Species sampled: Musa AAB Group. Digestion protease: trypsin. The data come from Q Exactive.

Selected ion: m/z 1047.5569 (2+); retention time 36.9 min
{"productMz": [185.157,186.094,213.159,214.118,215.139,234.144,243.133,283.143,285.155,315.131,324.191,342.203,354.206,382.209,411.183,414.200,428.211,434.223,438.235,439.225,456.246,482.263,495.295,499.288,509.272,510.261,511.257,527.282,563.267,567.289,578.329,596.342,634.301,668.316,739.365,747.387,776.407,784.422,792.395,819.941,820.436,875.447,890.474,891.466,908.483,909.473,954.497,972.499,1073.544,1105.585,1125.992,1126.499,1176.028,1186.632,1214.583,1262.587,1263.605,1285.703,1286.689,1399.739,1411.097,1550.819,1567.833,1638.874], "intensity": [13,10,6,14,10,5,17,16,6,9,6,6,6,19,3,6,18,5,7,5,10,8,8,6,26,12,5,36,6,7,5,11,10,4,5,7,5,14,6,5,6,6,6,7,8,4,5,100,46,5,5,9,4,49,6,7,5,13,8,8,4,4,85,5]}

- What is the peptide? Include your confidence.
  ELVNAPANVLTPGALAEEASK (0.99)

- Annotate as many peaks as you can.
  213.159 [internal LV], 214.118 [internal VN], 215.139 [a2], 234.144 [y2], 243.133 [b2], 285.155 [internal VNA], 324.191 [b3-H2O], 342.203 [b3], 382.209 [internal VNAP], 434.223 [y4], 438.235 [b4-H2O], 456.246 [b4], 495.295 [internal PANVL], 499.288 [a5], 509.272 [b5-H2O], 510.261 [b5-NH3], 527.282 [b5], 563.267 [y5], 596.342 [internal PANVLT], 634.301 [y6], 747.387 [y7], 784.422 [y16^2+], 792.395 [b8-NH3], 819.941 [y17^2+], 820.436 [y17^2+ M+1], 875.447 [y9], 890.474 [b9-H2O], 891.466 [b9-NH3], 908.483 [b9], 954.497 [y10-H2O], 972.499 [y10], 1073.544 [y11], 1105.585 [b11-NH3], 1186.632 [y12], 1285.703 [y13], 1399.739 [y14], 1550.819 [y16-NH3], 1567.833 [y16], 1638.874 [y17]

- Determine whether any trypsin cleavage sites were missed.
  No site was missed.

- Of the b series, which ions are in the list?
  b2, b3, b4, b5 and b9.

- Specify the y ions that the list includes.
  y2, y4, y5, y6, y7, y9, y10, y11, y12, y13, y14, y16 and y17.

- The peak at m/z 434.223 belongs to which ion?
  What appears at m/z 434.223 is y4, namely the last 4 residues (EASK), charge 1+.